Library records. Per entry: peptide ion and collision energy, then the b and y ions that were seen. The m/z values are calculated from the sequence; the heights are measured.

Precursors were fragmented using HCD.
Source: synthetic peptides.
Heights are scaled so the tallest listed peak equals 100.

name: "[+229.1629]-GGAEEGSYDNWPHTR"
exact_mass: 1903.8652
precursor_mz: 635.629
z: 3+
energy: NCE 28
masses: [175.119,207.116,255.643,276.167,348.682,405.704,413.226,415.250,463.217,510.278,544.293,544.749,588.265,616.776,673.335,681.297,696.358,730.357,810.401,815.360,817.389,865.884,925.427,980.452,1088.491,1095.479,1175.523,1209.522,1232.544,1395.601]
heights: [7,2,22,10,5,5,10,7,5,100,19,6,3,4,16,1,13,17,12,4,24,2,16,4,6,10,2,19,2,4]
label: ["y1","y3++","y4++","y2","y5++","y6++","y3","b3","y7++","y4","b4","y8++","y9++","y10++","b5","y11++","y5","b6","y6","b13++","b7","b14++","y7","b8","y8","b9","y9","b10","y10","b11"]

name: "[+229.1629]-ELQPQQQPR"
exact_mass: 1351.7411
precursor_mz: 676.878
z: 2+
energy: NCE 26
masses: [175.119,272.172,359.213,400.230,472.297,600.355,753.400,825.467,881.459,953.525,994.543,1081.584,1178.637]
heights: [6,20,41,6,31,100,94,11,26,17,40,38,5]
label: ["y1","y2","b1","y3","b2","b3","y6","b5","y7","b6","y8","b7","b8"]

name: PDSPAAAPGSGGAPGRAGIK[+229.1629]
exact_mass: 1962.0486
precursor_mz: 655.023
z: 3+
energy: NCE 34
masses: [213.087,300.119,376.276,464.301,468.209,539.246,556.841,600.357,610.283,628.867,677.394,712.912,748.431,783.949,832.476,875.992,927.594,933.505]
heights: [10,13,4,2,3,3,1,2,2,5,100,27,16,8,15,4,1,3]
label: ["b2","b3","y1","y7++","b5","b6","y10++","y11++","b7","y12++","y13++","y14++","y15++","y16++","y17++","y18++","y7","y19++"]

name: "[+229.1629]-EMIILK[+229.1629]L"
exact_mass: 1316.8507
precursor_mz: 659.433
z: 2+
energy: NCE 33
masses: [359.213,489.360,490.253,593.885,602.444,603.337,715.528,716.421,828.612,829.505,959.652]
heights: [41,41,42,100,46,46,37,37,22,21,39]
label: ["b1","y2","b2","b6++","y3","b3","y4","b4","y5","b5","y6"]

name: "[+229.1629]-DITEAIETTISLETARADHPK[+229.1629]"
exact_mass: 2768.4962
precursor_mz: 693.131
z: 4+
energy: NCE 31
masses: [237.168,305.697,376.276,458.281,473.328,485.270,512.298,522.965,556.647,559.329,562.822,590.330,610.387,627.344,633.344,671.039,683.886,688.371,727.402,759.409,783.944,834.468,872.493,884.991,949.513,1001.535,1080.565,1102.583,1149.095,1203.631]
heights: [3,2,5,1,20,1,2,3,3,2,10,5,11,23,3,1,28,27,100,61,48,33,31,41,30,18,9,5,3,2]
label: ["y2++","y3++","y1","b2","y2","y11+++","y7++","y12+++","y13+++","b3","y8++","y14+++","y3","y9++","y15+++","y16+++","y10++","b4","y11++","b5","y12++","y13++","b6","y14++","y15++","b7","b18++","b8","b19++","b9"]

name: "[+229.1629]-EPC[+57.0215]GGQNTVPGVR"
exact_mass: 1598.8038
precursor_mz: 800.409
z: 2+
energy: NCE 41
masses: [175.119,274.187,359.213,428.262,456.266,527.330,616.296,621.306,628.378,673.318,730.339,742.421,858.398,870.479,927.501,972.441,984.522,1073.488,1144.553,1172.557,1241.606,1269.609,1326.631]
heights: [53,4,100,81,7,17,15,2,11,13,15,9,18,3,8,18,22,15,19,5,83,1,1]
label: ["y1","y2","b1","y4","b2","y5","b3","y12++","y6","b4","b5","y7","b6","y8","y9","b7","y10","b8","y11","b9","y12","b10","b11"]

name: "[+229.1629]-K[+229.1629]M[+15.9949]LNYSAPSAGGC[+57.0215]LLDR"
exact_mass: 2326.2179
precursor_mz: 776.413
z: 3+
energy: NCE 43
masses: [175.119,202.119,290.146,294.218,367.735,403.230,424.277,481.299,516.314,523.258,562.831,587.428,606.347,641.865,676.345,733.366,733.908,790.388,861.425,948.457,961.591,1045.510,1116.547,1203.579,1366.642,1480.685]
heights: [100,2,10,18,6,7,3,15,11,3,6,17,10,8,4,7,3,21,19,27,3,46,10,12,5,2]
label: ["y1","y3++","y2","b1++","b2++","y3","b3++","b4++","y4","y10++","b5++","b1","b6++","b7++","y5","y6","b9++","y7","y8","y9","b4","y10","y11","y12","y13","y14"]